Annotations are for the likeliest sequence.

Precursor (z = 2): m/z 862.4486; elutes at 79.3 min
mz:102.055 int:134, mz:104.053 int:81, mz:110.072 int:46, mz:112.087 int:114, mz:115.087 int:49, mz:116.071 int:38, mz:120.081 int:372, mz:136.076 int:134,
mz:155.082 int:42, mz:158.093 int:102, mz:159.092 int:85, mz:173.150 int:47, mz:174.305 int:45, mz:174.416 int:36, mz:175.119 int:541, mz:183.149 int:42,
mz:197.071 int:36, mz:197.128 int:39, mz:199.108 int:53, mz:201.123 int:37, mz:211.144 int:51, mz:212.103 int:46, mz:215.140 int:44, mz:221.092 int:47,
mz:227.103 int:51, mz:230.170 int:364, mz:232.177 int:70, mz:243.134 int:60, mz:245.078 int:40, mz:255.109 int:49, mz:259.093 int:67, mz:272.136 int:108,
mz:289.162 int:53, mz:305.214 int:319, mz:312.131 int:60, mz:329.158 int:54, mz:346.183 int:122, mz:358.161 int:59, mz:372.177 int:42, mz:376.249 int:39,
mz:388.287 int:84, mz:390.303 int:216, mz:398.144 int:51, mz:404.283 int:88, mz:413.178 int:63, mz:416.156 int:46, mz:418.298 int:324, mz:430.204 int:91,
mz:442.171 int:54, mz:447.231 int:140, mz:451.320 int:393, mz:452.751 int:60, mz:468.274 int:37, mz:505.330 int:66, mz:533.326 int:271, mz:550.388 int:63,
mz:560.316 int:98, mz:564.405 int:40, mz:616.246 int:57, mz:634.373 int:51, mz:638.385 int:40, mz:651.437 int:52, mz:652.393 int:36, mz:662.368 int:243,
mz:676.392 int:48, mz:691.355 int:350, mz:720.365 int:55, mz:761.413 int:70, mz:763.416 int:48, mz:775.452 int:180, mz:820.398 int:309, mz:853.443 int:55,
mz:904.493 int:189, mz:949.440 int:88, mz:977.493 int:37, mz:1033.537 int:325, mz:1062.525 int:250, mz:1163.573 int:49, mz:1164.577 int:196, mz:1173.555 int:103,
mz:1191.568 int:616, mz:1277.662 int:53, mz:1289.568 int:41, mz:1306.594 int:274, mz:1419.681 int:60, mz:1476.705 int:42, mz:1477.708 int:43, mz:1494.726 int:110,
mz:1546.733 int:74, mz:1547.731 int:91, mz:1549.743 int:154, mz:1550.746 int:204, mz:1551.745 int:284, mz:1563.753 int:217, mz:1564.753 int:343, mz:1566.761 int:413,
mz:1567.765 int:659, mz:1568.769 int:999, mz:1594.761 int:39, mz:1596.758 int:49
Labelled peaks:
mz,ion
175.119,y1
289.162,y2
346.183,y3
447.231,y4
560.316,y5
691.355,y6
820.398,y7
949.440,y8
1062.525,y9
1191.568,y10
1306.594,y11
418.298,b1
533.326,b2
662.368,b3
775.452,b4
904.493,b5
1033.537,b6
1164.577,b7
1277.662,b8
158.093,y1-NH3
272.136,y2-NH3
329.158,y3-NH3
430.204,y4-NH3
1173.555,y10-H2O
1289.568,y11-NH3
390.303,a1
505.330,a2
634.373,a3
853.443,prec-H2O++
197.128,internal LT-H2O
215.140,internal LT
243.134,internal EL
245.078,internal DE
259.093,internal EE
358.161,internal DEL
372.177,internal ELE
102.055,immonium E
104.053,immonium M
112.087,immonium R-NH3
305.214,tag ion
Plausible peptides:
#1 (+304.21)-IDELEEMLTGNR - 99%
Modifications: a TMTpro tag on the N-terminus
Molecular formula: C66[13C]7H123N17[15N]2O26S
Monoisotopic mass: 1722.8783 Da
Backbone bonds with an ion: 11 of 11
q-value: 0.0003
Order not shown by the fragments: none

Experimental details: The sample was sourced from Arabidopsis thaliana. Recorded for this sample: material: seedlings; medium: MS solid medium. Proteins were cut into peptides with trypsin. Peptides were fragmented with HCD and the spectra were recorded on Q Exactive HF.